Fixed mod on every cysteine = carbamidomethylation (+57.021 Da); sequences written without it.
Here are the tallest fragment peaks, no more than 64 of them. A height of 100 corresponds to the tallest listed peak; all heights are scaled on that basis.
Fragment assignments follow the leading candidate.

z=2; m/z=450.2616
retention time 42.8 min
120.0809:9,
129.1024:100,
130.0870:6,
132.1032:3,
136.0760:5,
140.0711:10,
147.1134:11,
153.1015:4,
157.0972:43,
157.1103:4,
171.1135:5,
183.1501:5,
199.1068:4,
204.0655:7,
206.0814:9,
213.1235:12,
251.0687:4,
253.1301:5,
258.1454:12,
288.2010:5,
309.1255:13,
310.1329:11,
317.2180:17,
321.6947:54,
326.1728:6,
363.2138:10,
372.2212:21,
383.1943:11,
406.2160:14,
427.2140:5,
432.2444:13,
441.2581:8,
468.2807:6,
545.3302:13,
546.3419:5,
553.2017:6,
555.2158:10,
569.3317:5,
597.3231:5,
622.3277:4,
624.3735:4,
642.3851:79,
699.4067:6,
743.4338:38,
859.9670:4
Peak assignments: 147.1134 (y1) | 317.2180 (y3) | 432.2444 (y4) | 545.3302 (y5) | 642.3851 (y6) | 321.6947 (y6(2+)) | 743.4338 (y7) | 372.2212 (y7(2+)) | 157.0972 (b2) | 258.1454 (b3) | 468.2807 (b5) | 130.0870 (y1-17) | 624.3735 (y6-18) | 363.2138 (y7-18(2+)) | 622.3277 (b7-18) | 129.1024 (a2) | 441.2581 (precursor-18(2+)) | 171.1135 (int(GI)) | 199.1068 (int(TP)) | 326.1728 (int(PLD)) | 383.1943 (int(PLDG))
Peptide: GVTPLDGIK, confident
Mods: none | Elemental formula: C40H70N10O13 | Monoisotopic mass: 898.5124 Da | Mass error: -4.1 ppm | Matched intensity: 74% | Bonds covered: 6 of 8 | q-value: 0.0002 | Protein: beta-glucosidase (AO090701000274, Q2U8V9)

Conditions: Organisms in this study: Lathyrus oleraceus and Aspergillus oryzae RIB40. Sample conditions: material: aqueous extract of colonized pea; time: 7 days; medium: whole yellow pea (solid-state fermentation). The proteins were cleaved with trypsin. For these measurements the instrument was Orbitrap Exploris 480.